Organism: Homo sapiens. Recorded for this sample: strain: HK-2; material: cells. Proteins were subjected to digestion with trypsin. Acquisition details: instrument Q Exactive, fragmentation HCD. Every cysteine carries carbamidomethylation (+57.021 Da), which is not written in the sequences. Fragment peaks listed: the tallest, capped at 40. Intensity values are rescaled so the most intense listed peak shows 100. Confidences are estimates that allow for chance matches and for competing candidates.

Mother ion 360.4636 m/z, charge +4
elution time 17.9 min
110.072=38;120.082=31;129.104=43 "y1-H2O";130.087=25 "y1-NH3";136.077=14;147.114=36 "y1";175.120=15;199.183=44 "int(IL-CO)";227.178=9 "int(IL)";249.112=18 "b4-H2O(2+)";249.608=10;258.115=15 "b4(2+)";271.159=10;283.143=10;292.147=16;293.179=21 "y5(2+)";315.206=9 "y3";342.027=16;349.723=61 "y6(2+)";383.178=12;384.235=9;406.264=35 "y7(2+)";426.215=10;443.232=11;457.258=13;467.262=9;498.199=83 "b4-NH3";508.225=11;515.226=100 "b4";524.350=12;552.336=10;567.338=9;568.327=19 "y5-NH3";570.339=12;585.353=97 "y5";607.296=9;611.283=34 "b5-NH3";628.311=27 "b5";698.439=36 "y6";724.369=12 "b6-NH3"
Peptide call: QRDDILINRPAK (0.99)
Chemical formula: C61H107N21O19; Matched intensity: 72%; Bond coverage: 6 of 11; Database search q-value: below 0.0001; Protein's organism: Homo sapiens; Neutral mass: 1437.825 Da